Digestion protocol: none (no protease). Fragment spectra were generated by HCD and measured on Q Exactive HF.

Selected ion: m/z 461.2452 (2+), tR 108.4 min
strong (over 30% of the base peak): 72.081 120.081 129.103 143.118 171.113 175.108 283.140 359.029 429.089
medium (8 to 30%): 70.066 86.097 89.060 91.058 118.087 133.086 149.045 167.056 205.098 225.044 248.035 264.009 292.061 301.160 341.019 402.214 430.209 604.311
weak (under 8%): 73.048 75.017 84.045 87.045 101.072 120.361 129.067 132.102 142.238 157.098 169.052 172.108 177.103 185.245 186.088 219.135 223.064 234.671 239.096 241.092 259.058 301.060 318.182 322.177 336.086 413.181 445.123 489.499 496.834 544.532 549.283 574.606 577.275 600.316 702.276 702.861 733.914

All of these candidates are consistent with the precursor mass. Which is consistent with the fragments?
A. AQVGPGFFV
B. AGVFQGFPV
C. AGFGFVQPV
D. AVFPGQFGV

Option D, AVFPGQFGV. In terms of matched b and y ions, the counts are 1 for A, 2 for B, 2 for C and 7 for D.

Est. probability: 0.98
Peak annotations: y(1) 118.087, y(2) 175.108, y(3) 322.177, y(6) 604.311, b(2) 171.113, b(3) 318.182, b(6) 600.316, y(2)-H2O 157.098, a(2) 143.118, PGQ internal 283.140, FPGQ internal 430.209, imm(P) 70.066, imm(V) 72.081, imm(Q-NH3) 84.045, imm(Q) 101.072, imm(F) 120.081